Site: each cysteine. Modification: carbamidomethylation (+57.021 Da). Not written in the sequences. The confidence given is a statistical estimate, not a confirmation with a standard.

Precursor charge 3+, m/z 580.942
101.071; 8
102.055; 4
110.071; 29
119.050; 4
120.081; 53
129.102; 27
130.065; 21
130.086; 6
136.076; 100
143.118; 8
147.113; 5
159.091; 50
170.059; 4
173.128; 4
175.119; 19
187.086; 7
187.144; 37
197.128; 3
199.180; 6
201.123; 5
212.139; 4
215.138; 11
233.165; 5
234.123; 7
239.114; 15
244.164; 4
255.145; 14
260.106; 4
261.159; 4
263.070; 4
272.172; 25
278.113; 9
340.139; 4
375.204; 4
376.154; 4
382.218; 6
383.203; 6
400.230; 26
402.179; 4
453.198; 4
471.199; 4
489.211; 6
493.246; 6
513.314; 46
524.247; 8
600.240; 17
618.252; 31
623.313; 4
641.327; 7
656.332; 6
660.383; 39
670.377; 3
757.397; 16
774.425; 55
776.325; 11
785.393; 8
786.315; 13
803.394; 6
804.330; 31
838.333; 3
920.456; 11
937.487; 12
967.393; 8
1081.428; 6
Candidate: HTYSEWYNFIQPR (confidence 0.99)
Chemical formula: C82H109N21O22
Matched intensity: 74%
Cleavages seen: 11 of 12
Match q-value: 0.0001
Protein: Desmocollin-2 (Dsc2, P55292)
Location: 822-834
Protein's organism: Mus musculus
Order not fixed by the main ion series: H1-T2
Fragment annotation: {"immonium Q": 101.071, "immonium E": 102.055, "immonium H": 110.071, "immonium F": 120.081, "immonium Y": 136.076, "immonium W": 159.091, "y1": 175.119, "int. FI-CO": 233.165, "b2": 239.114, "y2-NH3": 255.145, "int. FI": 261.159, "y2": 272.172, "int. YN": 278.113, "int. NFI": 375.204, "y3-H2O": 382.218, "y3-NH3": 383.203, "y3": 400.230, "b3": 402.179, "b4-H2O": 471.199, "b4": 489.211, "y4": 513.314, "b5-H2O": 600.240, "b5": 618.252, "y5": 660.383, "y6-NH3": 757.397, "y6": 774.425, "b6-H2O": 786.315, "b6": 804.330, "y7-NH3": 920.456, "y7": 937.487, "b7": 967.393, "b8": 1081.428}

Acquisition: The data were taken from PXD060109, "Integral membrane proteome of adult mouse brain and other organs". The sample was sourced from Mus musculus. The sample: genotype: wild type; material: intestine; extract: integral membrane fraction (carbonate-extracted); time: adult. Digestion of the proteins employed trypsin.